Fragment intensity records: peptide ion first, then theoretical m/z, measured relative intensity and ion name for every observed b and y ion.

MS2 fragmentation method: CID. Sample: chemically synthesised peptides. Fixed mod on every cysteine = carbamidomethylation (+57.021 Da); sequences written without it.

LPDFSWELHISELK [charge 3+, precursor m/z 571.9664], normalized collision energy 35
195.123	1	y3^2
211.144	3	b2
260.197	19	y2
295.181	1	y5^2
326.171	3	b3
363.711	5	y6^2
389.239	1	y3
420.253	14	y7^2
473.239	2	b4
476.271	7	y4
484.774	2	y8^2
560.271	4	b5
563.272	16	b9^2
577.814	3	y9^2
589.356	10	y5
619.814	6	b10^2
621.330	10	y10^2
663.330	2	b11^2
694.864	18	y11^2
726.414	8	y6
727.851	29	b12^2
746.351	1	b6
752.378	75	y12^2
784.393	3	b13^2
800.904	100	y13^2
839.499	4	y7
875.393	7	b7
968.541	4	y8
988.477	2	b8
1125.536	2	b9
1154.620	1	y9
1238.620	1	b10
1241.652	1	y10
1325.652	1	b11
1388.721	1	y11
1454.695	1	b12

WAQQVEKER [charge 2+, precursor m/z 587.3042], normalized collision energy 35
175.119	23	y1
258.124	22	b2
281.153	2	y4^2
304.162	27	y2
386.182	28	b3
394.717	3	y6^2
432.257	82	y3
458.746	62	y7^2
494.265	85	y8^2
500.248	5	b8^2
514.241	32	b4
561.299	100	y4
613.309	23	b5
660.367	83	y5
742.352	21	b6
788.426	88	y6
870.447	7	b7
916.485	56	y7
987.522	23	y8
999.489	53	b8

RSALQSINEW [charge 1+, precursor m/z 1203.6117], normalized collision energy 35
428.262	4	b4
448.183	1	y3
556.320	5	b5
561.267	1	y4
643.352	7	b6
648.299	2	y5
756.436	13	b7
776.357	1	y6
870.479	20	b8
889.441	1	y7
960.479	1	y8
999.522	100	b9
1047.510	1	y9

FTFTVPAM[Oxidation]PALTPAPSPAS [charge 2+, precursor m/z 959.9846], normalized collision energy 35
274.140	1	y3
396.192	1	b3
458.225	4	y5
497.239	2	b4
529.262	1	y6
596.308	19	b5
626.314	10	y7
693.361	1	b6
727.362	21	y8
764.398	1	b7
840.446	2	y9
911.433	19	b8
911.483	19	y10
1008.486	44	b9
1008.536	44	y11
1079.523	2	b10
1155.571	1	y12
1192.607	19	b11
1226.609	1	y13
1293.655	11	b12
1323.661	100	y14
1390.708	1	b13
1422.730	2	y15
1461.745	7	b14
1523.777	1	y16
1645.829	2	b16
1670.846	1	y17
1742.882	1	b17

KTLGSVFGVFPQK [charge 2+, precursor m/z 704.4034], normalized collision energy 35
230.150	4	b2
275.171	4	y2
338.195	2	y6^2
343.234	3	b3
367.216	1	b7^2
372.224	79	y3
395.727	1	b8^2
400.255	4	b4
411.729	1	y7^2
445.261	1	b9^2
461.263	1	y8^2
487.287	6	b5
504.779	1	y9^2
518.795	1	b10^2
519.293	71	y4
533.290	2	y10^2
567.321	1	b11^2
586.356	20	b6
589.832	2	y11^2
618.361	6	y5
631.351	4	b12^2
640.356	6	y12^2
675.382	45	y6
733.424	17	b7
790.446	6	b8
822.451	68	y7
889.514	60	b9
921.519	22	y8
1008.551	23	y9
1036.583	100	b10
1065.573	51	y10
1133.635	5	b11
1178.657	54	y11
1261.694	28	b12
1279.704	61	y12

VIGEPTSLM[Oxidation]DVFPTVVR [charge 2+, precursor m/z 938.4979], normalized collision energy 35
270.181	1	b3
274.187	1	y2
373.256	1	y3
399.224	5	b4
474.303	1	y4
496.277	1	b5
540.281	1	y9^2
571.356	48	y5
596.823	1	y10^2
597.324	2	b6
640.339	1	y11^2
684.356	2	b7
718.425	39	y6
739.390	100	y13^2
797.440	4	b8
803.911	3	y14^2
817.493	8	y7
832.422	16	y15^2
888.964	5	y16^2
932.520	4	y8
944.476	1	b9
1059.503	4	b10
1079.555	17	y9
1158.571	15	b11
1192.639	9	y10
1279.672	9	y11
1305.640	20	b12
1380.719	2	y12
1402.692	1	b13
1477.772	36	y13
1503.740	1	b14
1602.808	3	b15
1606.815	1	y14
1663.836	2	y15
1701.877	2	b16

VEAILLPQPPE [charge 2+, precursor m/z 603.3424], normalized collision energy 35
229.118	1	b2
245.113	3	y2
300.155	2	b3
342.166	25	y3
413.239	9	b4
470.225	1	y4
526.324	71	b5
567.277	52	y5
639.408	50	b6
680.361	100	y6
736.460	1	b7
793.445	8	y7
864.519	26	b8
906.529	1	y8
961.572	1	b9
977.567	1	y9
1058.625	1	b10
1106.609	1	y10

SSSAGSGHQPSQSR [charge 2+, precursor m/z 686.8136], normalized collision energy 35
262.103	9	b3
262.151	9	y2
333.140	3	b4
492.212	2	b11^2
492.236	2	y9^2
556.242	5	b12^2
556.266	5	y11^2
574.294	100	y5
599.758	5	b13^2
599.782	5	y12^2
643.298	17	y13^2
671.274	27	b8
702.353	35	y6
799.333	50	b9
839.412	5	y7
896.386	23	b10
896.433	23	y8
983.418	9	b11
983.465	9	y9
1040.487	12	y10
1111.476	14	b12
1111.524	14	y11
1198.508	4	b13
1198.556	4	y12

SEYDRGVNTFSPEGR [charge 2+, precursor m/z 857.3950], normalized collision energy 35
361.183	1	y3
380.145	1	b3
397.196	1	y7^2
404.185	1	b7^2
454.217	1	y8^2
458.236	8	y4
461.207	1	b8^2
495.172	1	b4
532.262	1	y10^2
545.268	9	y5
585.265	1	b10^2
610.313	100	y11^2
651.273	9	b5
667.826	3	y12^2
677.307	1	b12^2
692.336	6	y6
708.295	1	b6
749.358	63	y13^2
770.339	1	b14^2
793.384	10	y7
807.363	5	b7
813.879	2	y14^2
907.427	13	y8
921.406	6	b8
1006.495	4	y9
1022.454	4	b9
1063.517	25	y10
1169.522	9	b10
1219.618	1	y11
1256.554	16	b11
1353.607	1	b12
1482.650	22	b13
1539.671	4	b14

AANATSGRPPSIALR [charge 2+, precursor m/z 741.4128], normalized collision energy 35
257.124	4	b3
288.203	2	y2
328.162	5	b4
359.240	3	y3
365.186	1	b8^2
377.235	2	y7^2
429.209	3	b5
455.285	5	y8^2
462.238	1	b10^2
472.324	4	y4
483.796	2	y9^2
505.754	2	b11^2
516.241	2	b6
527.312	5	y10^2
559.356	3	y5
562.296	7	b12^2
573.263	2	b7
577.836	3	y11^2
597.815	7	b13^2
613.354	8	y12^2
656.409	30	y6
670.376	4	y13^2
729.364	54	b8
753.462	100	y7
826.417	2	b9
909.563	2	y8
923.469	1	b10
966.584	1	y9
1010.501	4	b11
1053.616	3	y10
1123.585	8	b12
1154.664	1	y11
1194.623	10	b13
1225.701	1	y12
1307.707	30	b14
1339.744	1	y13